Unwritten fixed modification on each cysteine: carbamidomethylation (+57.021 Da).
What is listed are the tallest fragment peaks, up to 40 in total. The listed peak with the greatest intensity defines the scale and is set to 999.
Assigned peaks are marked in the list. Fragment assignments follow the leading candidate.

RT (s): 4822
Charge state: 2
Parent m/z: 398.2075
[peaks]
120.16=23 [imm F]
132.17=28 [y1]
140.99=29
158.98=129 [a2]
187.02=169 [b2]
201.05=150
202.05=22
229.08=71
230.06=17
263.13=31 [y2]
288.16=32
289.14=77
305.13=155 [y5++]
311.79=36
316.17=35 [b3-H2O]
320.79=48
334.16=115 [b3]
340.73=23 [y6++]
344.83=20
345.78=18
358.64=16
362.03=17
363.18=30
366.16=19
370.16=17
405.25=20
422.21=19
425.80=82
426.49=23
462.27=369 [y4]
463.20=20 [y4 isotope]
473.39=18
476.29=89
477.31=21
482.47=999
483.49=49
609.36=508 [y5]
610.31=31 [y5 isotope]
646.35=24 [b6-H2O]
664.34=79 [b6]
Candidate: DAFAKML (99%)
Formula: C36H58N8O10S; Theoretical neutral mass: 794.3997 Da; Precursor mass error: +1.0 ppm; Matched intensity: 47%; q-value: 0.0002; From protein: Pdp3-interacting factor 1 (ptf1, Q9P6N2); Position in protein: 53-59; Taxon: Schizosaccharomyces pombe; Neutral mass: 794.400 Da; Order not fixed by the main ion series: A4-K5

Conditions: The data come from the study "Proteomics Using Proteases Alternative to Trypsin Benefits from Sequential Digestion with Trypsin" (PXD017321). The sample was obtained from Schizosaccharomyces pombe OY26. Sample details: strain: oy26; material: whole cell lysate; extract: in-gel digest with AspN. Digest: Asp-N. Instrument used: LTQ Orbitrap Elite. Fragmentation used: CID. Fragments were measured at unit resolution, so match them within 0.5 m/z.